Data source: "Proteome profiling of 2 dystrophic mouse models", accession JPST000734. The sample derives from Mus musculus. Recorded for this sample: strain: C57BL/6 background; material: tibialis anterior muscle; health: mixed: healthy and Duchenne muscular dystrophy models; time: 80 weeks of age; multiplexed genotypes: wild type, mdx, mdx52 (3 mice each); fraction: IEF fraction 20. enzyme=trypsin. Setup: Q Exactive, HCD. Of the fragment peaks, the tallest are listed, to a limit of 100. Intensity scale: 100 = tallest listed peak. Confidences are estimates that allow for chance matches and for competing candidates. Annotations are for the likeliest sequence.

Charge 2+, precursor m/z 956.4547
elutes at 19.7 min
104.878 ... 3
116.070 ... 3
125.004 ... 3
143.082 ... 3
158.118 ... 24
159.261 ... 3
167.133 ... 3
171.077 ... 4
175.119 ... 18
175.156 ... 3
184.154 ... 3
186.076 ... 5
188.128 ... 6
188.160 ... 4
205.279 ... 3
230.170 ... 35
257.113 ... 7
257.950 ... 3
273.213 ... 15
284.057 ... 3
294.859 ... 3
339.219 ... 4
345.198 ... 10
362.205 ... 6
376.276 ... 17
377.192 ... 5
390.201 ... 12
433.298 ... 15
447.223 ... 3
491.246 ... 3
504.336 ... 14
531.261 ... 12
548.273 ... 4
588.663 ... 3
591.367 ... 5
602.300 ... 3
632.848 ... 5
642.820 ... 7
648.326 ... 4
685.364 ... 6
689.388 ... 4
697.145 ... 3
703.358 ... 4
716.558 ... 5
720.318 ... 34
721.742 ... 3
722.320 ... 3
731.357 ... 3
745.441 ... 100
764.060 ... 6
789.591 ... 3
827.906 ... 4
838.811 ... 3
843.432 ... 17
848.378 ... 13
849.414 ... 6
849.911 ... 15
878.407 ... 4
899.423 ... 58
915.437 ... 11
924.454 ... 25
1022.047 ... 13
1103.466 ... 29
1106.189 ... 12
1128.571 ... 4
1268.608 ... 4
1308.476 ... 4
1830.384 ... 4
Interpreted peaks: {"y1": 376.276, "y2": 433.298, "y3": 504.336, "y4": 591.367, "y6": 745.441, "b1": 390.201, "b2": 491.246, "b3": 548.273, "b5": 720.318, "b7": 848.378, "b10-CH4SO": 1103.466, "a1": 362.205, "precursor-CH4SO++": 924.454, "intact tag": 230.170}
Leading candidate: [+229.1629]-C[+57.0215]TGGDGAM[+15.9949]GDPGSAGK[+229.1629] (very strong)
Modified residues: a TMT 6/10/11-plex tag on the N-terminus, carbamidomethylation on C1, oxidation on M8 and a TMT 6/10/11-plex tag on K16
Formula: C70[13C]8H128N20[15N]2O29S2
Precursor error: +4.2 ppm
Bond coverage: 10 of 15
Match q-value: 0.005
Protein match: Collagen alpha-6(VI) chain (Col6a6, Q8C6K9)
Protein positions: 1389-1404
Taxon: Mus musculus
Order not shown by the fragments: G4-D5, G6-A7, M8-D10, P11-G12